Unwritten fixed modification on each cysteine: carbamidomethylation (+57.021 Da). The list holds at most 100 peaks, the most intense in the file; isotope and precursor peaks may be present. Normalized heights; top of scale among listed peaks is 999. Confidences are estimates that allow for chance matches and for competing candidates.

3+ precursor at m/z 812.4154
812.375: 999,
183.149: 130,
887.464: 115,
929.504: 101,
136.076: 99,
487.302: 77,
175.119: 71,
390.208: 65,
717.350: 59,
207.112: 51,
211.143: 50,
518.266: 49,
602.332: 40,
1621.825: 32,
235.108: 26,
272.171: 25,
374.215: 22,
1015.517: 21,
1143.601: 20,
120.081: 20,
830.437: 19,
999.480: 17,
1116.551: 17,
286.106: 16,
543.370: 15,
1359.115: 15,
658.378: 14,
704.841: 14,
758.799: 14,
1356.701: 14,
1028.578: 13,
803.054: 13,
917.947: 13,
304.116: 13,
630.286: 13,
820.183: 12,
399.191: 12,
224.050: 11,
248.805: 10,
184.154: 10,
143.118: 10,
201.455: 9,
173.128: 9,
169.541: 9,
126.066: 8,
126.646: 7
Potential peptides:
1. SDTILFHHQGGVDVGDVDALALR (prob. 90%)
Elemental formula: C106H167N31O35; Calculated mass: 2434.2241 Da; Explained intensity: 14%; Cleavages seen: 9 of 22; Residues the ladder does not order: S1-T3, I4-H7, H8-Q9, G10-V12, G15-V17, A19-L22
Annotation: 929.50 y9; 175.12 y1; 1621.83 y16; 1143.60 y11; 120.08 immonium F; 286.11 b3-H2O; 543.37 y5; 658.38 y6; 1356.70 y14; 1028.58 y10; 304.12 b3; 399.19 b4-H2O

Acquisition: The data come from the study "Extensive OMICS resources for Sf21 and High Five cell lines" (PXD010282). Species listed for the study: Spodoptera frugiperda and Trichoplusia ni. Sample details: strain: High Five; material: cells; extract: tryptic peptides, high pH reversed-phase prefractionated; method: MaxQuant Andromeda peak list, HCD FTMS. Enzymatic digestion was performed using trypsin. The software merged each recognised isotope cluster into one peak at charge 1.